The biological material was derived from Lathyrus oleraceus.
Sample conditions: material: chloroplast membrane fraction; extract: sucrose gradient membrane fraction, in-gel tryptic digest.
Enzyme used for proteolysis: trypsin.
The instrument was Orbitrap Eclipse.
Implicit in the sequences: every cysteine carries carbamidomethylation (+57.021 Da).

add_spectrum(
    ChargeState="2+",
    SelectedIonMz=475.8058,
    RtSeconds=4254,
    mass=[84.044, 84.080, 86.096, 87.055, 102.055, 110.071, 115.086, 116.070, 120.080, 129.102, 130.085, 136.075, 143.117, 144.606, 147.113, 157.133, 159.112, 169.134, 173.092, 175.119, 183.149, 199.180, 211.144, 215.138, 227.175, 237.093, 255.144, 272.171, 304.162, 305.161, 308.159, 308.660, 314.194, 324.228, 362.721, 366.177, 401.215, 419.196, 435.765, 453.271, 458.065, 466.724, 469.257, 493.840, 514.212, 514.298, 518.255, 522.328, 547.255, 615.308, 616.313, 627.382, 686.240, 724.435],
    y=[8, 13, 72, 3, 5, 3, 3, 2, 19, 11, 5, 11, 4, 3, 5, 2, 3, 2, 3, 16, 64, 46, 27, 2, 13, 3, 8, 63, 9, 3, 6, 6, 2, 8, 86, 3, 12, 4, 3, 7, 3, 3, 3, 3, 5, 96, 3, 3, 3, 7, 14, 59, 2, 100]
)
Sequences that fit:
1) LLPLIEPR (0.99)
Modified residues: none; Chemical formula: C45H79N11O11; Calculated mass: 949.5961 Da; Mass error: +1.0 ppm; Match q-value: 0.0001; Protein match: Uncharacterized protein (KIW84_076827, A0A9D5A2V5); Organism: Pisum sativum
Fragment ions: 84.044 = immonium E-H2O, 86.096 = immonium L/I, 102.055 = immonium E, 175.119 = y1, 183.149 = internal LP-CO, 199.180 = a2, 211.144 = internal LP, 227.175 = b2, 255.144 = y2-NH3, 272.171 = y2, 314.194 = y5^2, 324.228 = b3, 362.721 = y6^2, 401.215 = y3, 453.271 = internal PLIE, 514.298 = y4, 627.382 = y5, 724.435 = y6